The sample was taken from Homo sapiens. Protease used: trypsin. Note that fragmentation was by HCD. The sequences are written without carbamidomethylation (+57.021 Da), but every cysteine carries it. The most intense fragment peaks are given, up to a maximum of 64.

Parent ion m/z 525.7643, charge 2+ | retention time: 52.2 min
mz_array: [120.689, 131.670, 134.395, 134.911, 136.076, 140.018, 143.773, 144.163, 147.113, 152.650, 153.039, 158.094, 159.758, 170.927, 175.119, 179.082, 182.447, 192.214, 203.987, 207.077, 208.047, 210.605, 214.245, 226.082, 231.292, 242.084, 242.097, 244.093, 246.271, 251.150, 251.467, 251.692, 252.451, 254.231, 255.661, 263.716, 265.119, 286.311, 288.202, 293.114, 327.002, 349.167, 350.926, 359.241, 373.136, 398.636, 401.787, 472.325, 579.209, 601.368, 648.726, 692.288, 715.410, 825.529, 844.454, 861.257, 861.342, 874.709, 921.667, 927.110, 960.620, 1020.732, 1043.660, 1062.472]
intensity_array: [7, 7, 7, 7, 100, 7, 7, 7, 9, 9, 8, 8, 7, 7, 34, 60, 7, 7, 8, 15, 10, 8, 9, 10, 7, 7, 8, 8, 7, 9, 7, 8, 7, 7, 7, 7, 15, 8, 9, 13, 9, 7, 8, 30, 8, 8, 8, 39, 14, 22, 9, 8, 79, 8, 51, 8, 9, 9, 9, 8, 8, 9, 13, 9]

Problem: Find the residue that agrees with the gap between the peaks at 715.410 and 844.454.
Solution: A residue mass of 129.043, that of glutamate (E), matches the observed gap of 129.044.

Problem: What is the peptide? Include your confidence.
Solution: [+43.0058]-YENELALR (prob. 99%)

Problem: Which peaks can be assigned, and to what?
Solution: 136.076 imm Y, 715.410 y6, 179.082 a1, 844.454 y7, 472.325 y4, 175.119 y1, 359.241 y3, 601.368 y5, 207.077 b1, 579.209 b4, 226.082 internal-EN-H2O, 288.202 y2, 373.136 internal-ENE, 692.288 b5, 244.093 internal-EN, 158.094 y1-NH3

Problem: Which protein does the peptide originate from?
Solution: Keratin, type I cytoskeletal 15 (KRT15, P19012), residues 195 to 202; the same sequence is also encoded elsewhere (other genes: 2).

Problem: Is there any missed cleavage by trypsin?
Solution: No site was missed.

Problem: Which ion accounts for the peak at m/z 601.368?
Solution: m/z 601.368 is assigned as y5, that is, the last 5 residues (ELALR), charge 1+.

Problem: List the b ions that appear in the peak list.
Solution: b1, b4 and b5.